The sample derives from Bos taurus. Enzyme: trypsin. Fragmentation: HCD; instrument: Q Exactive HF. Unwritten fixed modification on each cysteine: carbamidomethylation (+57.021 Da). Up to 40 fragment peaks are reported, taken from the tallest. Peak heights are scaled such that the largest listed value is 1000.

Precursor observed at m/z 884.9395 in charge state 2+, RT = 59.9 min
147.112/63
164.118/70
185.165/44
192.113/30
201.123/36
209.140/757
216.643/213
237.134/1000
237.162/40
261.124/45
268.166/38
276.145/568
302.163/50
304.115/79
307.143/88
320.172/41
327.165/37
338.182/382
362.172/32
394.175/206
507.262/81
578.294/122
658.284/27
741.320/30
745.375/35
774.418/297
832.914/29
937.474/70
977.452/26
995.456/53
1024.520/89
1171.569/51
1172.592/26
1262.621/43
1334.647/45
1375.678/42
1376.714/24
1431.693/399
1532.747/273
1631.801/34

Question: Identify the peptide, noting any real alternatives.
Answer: HVTPYFSYPVAISCK - 99%

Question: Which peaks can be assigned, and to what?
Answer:
mz,ion
147.112,y1
307.143,y2
394.175,y3
507.262,y4
578.294,y5
774.418,y7
937.474,y8
1024.520,y9
1171.569,y10
1334.647,y11
1431.693,y12
1532.747,y13
1631.801,y14
237.134,b2
338.182,b3
745.375,b6
995.456,b8
1262.621,b11
320.172,b3-H2O
977.452,b8-H2O
209.140,a2
201.123,int VT
261.124,int PY
268.166,int PVA
362.172,int TPY
658.284,int PYFSY

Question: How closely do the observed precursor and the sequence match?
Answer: The calculated m/z is 884.9400, so the error is -0.6 ppm.

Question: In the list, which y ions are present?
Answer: y1, y2, y3, y4, y5, y7, y8, y9, y10, y11, y12, y13 and y14.